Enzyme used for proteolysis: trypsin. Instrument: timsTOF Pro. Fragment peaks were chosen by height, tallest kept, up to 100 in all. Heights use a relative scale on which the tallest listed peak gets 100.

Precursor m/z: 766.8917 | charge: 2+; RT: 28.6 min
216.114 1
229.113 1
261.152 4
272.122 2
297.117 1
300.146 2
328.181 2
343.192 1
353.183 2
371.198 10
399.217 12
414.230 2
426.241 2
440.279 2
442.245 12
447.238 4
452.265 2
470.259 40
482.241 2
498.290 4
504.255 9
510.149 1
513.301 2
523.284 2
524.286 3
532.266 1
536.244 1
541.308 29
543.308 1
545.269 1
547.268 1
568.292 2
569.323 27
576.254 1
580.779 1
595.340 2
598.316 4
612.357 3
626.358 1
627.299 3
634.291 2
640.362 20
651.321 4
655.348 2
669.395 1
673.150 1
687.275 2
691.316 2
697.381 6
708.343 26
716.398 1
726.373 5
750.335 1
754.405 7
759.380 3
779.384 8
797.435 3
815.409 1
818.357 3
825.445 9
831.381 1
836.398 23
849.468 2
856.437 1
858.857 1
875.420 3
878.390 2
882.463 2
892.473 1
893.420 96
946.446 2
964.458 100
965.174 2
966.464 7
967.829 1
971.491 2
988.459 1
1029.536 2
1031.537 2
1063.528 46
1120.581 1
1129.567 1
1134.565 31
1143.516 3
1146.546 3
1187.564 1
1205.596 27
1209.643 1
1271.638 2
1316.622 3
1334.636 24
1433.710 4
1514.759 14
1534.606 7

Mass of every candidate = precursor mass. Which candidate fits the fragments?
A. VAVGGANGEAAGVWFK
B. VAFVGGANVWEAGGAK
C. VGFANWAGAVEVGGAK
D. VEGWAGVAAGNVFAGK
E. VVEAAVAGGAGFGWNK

The answer is E. Tally of matched b and y ions: 1 for A, 2 for B, 1 for C, 1 for D and 25 for E.

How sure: almost certain, 99%
Ion assignments: 261.152 (y(2)); 447.238 (y(3)); 504.255 (y(4)); 651.321 (y(5)); 708.343 (y(6)); 779.384 (y(7)); 836.398 (y(8)); 893.420 (y(9)); 964.458 (y(10)); 1063.528 (y(11)); 532.266 (y(11)^2); 1134.565 (y(12)); 1205.596 (y(13)); 1334.636 (y(14)); 1433.710 (y(15)); 328.181 (b(3)); 399.217 (b(4)); 470.259 (b(5)); 569.323 (b(6)); 640.362 (b(7)); 697.381 (b(8)); 754.405 (b(9)); 825.445 (b(10)); 882.463 (b(11)); 1029.536 (b(12)); 634.291 (y(5)-17); 691.316 (y(6)-17); 1316.622 (y(14)-18); 272.122 (int EAA)